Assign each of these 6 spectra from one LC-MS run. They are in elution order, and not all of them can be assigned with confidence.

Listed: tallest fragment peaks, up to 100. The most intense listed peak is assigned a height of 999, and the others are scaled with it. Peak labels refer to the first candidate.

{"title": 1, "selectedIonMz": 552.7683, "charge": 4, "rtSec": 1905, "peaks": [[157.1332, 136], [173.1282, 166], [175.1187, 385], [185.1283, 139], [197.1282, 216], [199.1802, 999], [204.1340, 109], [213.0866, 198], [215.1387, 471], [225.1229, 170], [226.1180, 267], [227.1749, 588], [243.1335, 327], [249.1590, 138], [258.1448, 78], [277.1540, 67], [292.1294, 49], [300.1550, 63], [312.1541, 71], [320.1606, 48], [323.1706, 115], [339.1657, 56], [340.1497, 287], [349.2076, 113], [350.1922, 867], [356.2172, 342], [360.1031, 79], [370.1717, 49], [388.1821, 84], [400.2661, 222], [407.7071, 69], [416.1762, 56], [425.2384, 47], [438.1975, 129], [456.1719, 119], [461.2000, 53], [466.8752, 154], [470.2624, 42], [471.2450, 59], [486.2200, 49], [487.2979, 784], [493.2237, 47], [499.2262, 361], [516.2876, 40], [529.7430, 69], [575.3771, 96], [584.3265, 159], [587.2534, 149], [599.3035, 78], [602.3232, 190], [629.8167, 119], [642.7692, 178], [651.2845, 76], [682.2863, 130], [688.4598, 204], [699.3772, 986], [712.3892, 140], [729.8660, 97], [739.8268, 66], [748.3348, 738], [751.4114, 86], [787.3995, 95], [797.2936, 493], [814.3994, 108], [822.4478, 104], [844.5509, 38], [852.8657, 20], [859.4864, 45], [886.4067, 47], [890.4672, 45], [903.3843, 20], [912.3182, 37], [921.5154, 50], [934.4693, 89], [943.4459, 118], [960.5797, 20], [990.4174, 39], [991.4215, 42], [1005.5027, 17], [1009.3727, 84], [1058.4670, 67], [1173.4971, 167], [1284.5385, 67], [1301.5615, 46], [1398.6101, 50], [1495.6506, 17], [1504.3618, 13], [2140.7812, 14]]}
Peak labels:
m/z 175.1187: y1+ +R
m/z 400.2661: y3+ +PK
m/z 487.2979: y4+ +S
m/z 602.3232: y5+ +D
m/z 699.3772: y6+ +P
m/z 350.1922: y6++
m/z 814.3994: y7+ +D
m/z 407.7071: y7++
m/z 943.4459: y8+ +E
m/z 1058.4670: y9+ +D
m/z 529.7430: y9++
m/z 1173.4971: y10+ +D
m/z 587.2534: y10++
m/z 1301.5615: y11+ +Q
m/z 651.2845: y11++
m/z 1398.6101: y12+ +P
m/z 466.8752: y12+++
m/z 1495.6506: y13+ +P
m/z 748.3348: y13++
m/z 499.2262: y13+++
m/z 227.1749: b2+ +LL
m/z 356.2172: b3+ +E
m/z 584.3265: b5+ +LD
m/z 712.3892: b6+ +Q
m/z 1284.5385: y11-NH3+
m/z 642.7692: y11-NH3++
m/z 739.8268: y13-NH3++
m/z 199.1802: a2+
m/z 213.0866: internal DP
m/z 215.1387: internal LE-CO
m/z 225.1229: internal LE-H2O
m/z 226.1180: internal QP
m/z 243.1335: internal LE
m/z 323.1706: internal QPP
m/z 360.1031: internal DDE
m/z 438.1975: internal DQPP
m/z 456.1719: internal PQDD
m/z 471.2450: internal LELD
m/z 486.2200: internal ELDQ
Assignment: LLELDQPPQDDEDPDSPKR selected as M+1 0.99
PTMs: none | Elemental formula: C93H147N25O37 | Observed mass: 2207.044 Da (M+1 peak)

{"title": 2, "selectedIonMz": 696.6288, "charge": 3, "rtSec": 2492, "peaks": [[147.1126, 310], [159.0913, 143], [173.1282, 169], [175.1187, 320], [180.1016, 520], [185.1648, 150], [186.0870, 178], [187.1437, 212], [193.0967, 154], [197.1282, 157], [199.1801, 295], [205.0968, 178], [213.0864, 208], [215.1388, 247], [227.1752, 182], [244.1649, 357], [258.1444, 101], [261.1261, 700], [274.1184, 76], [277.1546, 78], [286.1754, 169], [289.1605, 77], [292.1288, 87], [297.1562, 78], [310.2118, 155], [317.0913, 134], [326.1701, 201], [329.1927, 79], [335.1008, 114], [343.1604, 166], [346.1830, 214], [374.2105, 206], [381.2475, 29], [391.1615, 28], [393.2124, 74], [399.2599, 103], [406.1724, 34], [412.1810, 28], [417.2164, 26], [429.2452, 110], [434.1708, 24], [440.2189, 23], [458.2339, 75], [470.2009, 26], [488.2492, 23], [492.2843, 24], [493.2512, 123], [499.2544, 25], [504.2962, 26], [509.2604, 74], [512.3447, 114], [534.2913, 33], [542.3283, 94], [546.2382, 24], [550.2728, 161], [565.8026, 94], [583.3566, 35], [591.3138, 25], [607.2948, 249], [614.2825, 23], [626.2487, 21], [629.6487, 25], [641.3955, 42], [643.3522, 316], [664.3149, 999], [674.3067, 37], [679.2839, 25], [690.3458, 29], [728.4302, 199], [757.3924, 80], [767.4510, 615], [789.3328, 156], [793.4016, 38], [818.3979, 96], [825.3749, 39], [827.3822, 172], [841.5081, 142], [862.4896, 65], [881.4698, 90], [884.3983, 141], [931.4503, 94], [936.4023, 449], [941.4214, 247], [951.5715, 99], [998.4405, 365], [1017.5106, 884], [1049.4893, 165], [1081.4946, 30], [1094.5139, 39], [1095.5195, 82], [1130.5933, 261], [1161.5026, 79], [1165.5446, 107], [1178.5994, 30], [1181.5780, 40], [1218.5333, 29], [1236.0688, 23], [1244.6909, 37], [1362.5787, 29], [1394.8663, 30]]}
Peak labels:
m/z 175.1187: y1+ +R
m/z 289.1605: y3+ +GG
m/z 346.1830: y4+ +G
m/z 493.2512: y5+ +F
m/z 550.2728: y6+ +G
m/z 607.2948: y7+ +G
m/z 664.3149: y8+ +G
m/z 827.3822: y9+ +Y
m/z 884.3983: y10+ +G
m/z 941.4214: y11+ +G
m/z 998.4405: y12+ +G
m/z 1161.5026: y13+ +Y
m/z 1218.5333: y14+ +G
m/z 1362.5787: y16+ +GS
m/z 335.1008: b3+ +SSC[+57.0215]
m/z 434.1708: b4+ +V
m/z 317.0913: b3-H2O+
m/z 406.1724: a4+
m/z 274.1184: internal SGF-H2O
m/z 292.1288: internal SGF
Assignment: SSC[+57.0215]VSGFGSGYGGGYGGGFGGGR selected as M+1 0.99
PTMs: carbamidomethylation on C3 | Elemental formula: C88H123N27O31S | Observed mass: 2086.865 Da (M+1 peak)

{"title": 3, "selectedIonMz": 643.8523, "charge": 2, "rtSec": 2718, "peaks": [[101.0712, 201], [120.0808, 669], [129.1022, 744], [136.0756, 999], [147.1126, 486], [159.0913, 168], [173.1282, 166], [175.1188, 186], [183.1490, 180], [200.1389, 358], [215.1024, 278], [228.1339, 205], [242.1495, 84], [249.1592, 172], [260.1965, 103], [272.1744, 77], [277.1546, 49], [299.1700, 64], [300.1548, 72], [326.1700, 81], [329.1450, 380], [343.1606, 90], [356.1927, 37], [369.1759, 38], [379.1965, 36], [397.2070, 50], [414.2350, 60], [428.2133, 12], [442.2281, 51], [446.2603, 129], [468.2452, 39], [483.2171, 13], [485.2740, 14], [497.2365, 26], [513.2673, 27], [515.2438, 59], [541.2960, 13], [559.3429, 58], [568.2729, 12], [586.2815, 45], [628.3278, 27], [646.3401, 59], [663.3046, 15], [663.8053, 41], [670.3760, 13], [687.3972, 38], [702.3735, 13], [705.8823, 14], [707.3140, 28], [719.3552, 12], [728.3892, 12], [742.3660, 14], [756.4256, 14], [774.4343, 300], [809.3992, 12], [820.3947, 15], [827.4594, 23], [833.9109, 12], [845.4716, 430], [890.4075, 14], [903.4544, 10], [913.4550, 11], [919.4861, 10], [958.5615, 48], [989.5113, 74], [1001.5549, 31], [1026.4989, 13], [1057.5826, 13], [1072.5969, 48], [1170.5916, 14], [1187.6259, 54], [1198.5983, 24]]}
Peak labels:
m/z 147.1126: y1+ +K
m/z 260.1965: y2+ +I
m/z 446.2603: y4+ +AD
m/z 559.3429: y5+ +I
m/z 1057.5826: y10+
m/z 343.1606: b3+ +DLN
m/z 442.2281: b4+ +V
m/z 1026.4989: b10+
m/z 129.1022: y1-H2O+
m/z 414.2350: a4+
Assignment: DLNVDGIIADIK selected as M+1 0.70
Observed mass: 1285.690 Da (M+1 peak)

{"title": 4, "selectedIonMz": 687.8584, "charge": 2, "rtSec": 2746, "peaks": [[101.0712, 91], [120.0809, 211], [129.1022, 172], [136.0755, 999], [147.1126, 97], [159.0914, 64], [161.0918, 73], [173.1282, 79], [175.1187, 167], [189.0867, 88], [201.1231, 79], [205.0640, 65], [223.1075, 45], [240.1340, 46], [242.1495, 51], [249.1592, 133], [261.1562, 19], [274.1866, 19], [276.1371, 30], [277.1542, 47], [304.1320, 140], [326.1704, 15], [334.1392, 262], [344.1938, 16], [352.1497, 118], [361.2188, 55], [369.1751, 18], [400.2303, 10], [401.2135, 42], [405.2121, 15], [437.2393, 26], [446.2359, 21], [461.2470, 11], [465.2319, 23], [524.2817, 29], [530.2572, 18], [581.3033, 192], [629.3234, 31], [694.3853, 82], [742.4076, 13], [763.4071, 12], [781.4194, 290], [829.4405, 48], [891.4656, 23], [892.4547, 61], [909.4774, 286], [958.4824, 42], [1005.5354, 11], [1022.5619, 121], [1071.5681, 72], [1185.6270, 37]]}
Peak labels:
m/z 175.1187: y1+ +R
m/z 274.1866: y2+ +V
m/z 361.2188: y3+ +S
m/z 524.2817: y4+ +Y
m/z 581.3033: y5+ +G
m/z 694.3853: y6+ +L
m/z 781.4194: y7+ +S
m/z 909.4774: y8+ +Q
m/z 1022.5619: y9+ +L
m/z 1185.6270: y10+ +Y
m/z 189.0867: b2+ +TS
m/z 352.1497: b3+ +Y
m/z 465.2319: b4+ +L
m/z 344.1938: y3-NH3+
m/z 763.4071: y7-H2O+
m/z 891.4656: y8-H2O+
m/z 892.4547: y8-NH3+
m/z 446.2359: y8-H2O++
m/z 1005.5354: y9-NH3+
m/z 334.1392: b3-H2O+
m/z 161.0918: a2+
m/z 437.2393: a4+
m/z 173.1282: internal SL-CO
m/z 201.1231: internal SL
m/z 242.1495: internal LQ
m/z 249.1592: internal YL-CO
m/z 277.1542: internal YL
m/z 405.2121: internal YLQ
m/z 101.0712: immonium Q
m/z 136.0755: immonium Y
Assignment: TSYLQSLGYSVR selected as M+1 0.99
PTMs: none | Elemental formula: C61H96N16O20 | Observed mass: 1373.702 Da (M+1 peak)

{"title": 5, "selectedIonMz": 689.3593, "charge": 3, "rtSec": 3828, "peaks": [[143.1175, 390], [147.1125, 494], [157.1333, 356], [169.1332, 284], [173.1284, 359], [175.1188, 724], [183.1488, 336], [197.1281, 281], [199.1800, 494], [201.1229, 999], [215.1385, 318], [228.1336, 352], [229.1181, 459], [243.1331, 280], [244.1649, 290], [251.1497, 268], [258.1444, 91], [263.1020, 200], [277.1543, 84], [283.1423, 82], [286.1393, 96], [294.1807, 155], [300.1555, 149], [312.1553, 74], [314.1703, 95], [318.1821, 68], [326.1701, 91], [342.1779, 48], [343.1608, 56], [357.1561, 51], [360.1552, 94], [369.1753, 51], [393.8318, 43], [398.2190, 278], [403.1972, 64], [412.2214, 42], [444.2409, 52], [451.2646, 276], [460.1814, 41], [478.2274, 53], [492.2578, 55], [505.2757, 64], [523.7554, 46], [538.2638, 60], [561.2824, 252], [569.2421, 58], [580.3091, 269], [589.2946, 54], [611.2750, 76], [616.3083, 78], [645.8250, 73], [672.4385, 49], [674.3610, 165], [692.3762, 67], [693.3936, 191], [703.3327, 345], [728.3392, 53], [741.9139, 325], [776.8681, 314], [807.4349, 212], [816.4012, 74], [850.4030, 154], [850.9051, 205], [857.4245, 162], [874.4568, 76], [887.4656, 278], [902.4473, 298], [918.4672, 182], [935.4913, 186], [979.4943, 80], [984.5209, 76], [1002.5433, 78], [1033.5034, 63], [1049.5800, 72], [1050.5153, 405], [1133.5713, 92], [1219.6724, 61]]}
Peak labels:
m/z 175.1188: y1+ +R
m/z 451.2646: y3+ +YL
m/z 580.3091: y4+ +E
m/z 693.3936: y5+ +L
m/z 807.4349: y6+ +N
m/z 935.4913: y7+ +Q
m/z 1050.5153: y8+ +D
m/z 251.1497: b2+ +LH
m/z 398.2190: b3+ +F
m/z 561.2824: b4+ +Y
m/z 674.3610: b5+ +L
m/z 902.4473: b7+ +NN
m/z 918.4672: y7-NH3+
m/z 1033.5034: y8-NH3+
m/z 874.4568: a7+
m/z 342.1779: internal LNN
m/z 343.1608: internal NID
m/z 538.2638: internal FYLN
Assignment: LHFYLNNIDQNLEYLR selected as M+1 0.99
PTMs: none | Elemental formula: C95H141N25O27 | Observed mass: 2065.056 Da (M+1 peak)

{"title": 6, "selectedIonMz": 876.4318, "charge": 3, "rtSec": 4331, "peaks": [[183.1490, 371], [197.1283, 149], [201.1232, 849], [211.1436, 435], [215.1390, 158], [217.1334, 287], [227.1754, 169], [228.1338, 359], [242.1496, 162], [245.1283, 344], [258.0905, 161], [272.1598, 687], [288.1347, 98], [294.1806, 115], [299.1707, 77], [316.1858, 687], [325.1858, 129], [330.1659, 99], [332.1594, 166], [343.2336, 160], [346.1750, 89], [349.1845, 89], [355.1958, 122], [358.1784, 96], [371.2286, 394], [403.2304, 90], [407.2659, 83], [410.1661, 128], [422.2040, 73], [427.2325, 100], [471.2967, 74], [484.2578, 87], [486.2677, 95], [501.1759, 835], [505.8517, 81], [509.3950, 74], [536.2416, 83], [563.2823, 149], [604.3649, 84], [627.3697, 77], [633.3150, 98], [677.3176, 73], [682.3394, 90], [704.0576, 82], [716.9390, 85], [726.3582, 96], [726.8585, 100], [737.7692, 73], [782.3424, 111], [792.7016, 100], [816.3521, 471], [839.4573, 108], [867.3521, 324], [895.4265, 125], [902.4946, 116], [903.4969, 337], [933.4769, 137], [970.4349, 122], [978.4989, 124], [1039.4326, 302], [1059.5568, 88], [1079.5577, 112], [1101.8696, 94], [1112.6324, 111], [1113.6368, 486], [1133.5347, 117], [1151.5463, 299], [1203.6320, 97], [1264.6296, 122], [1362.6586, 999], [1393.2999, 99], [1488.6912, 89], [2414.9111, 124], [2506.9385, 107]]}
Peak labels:
m/z 349.1845: y3+ +SSR
m/z 867.3521: y7+
m/z 1039.4326: y9+ +TA
m/z 1362.6586: y12+ +PLL
m/z 782.3424: b7+
m/z 895.4265: b8+ +L
m/z 1151.5463: b10+ +QQ
m/z 1264.6296: b11+ +L
m/z 245.1283: y2-NH3+
m/z 332.1594: y3-NH3+
m/z 1133.5347: b10-H2O+
Assignment: NHDVTNTLQQLPLLTAMEEESSR selected as M+1 0.90
PTMs: none | Elemental formula: C109H180N32O41S | Observed mass: 2626.274 Da (M+1 peak)

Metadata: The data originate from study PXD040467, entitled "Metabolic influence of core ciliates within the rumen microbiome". The material is from Bos taurus. Sample conditions: material: rumen fluid; extract: SDS lysate, in-gel tryptic digest. Digestion enzyme: trypsin. Which instrument? Q Exactive HF.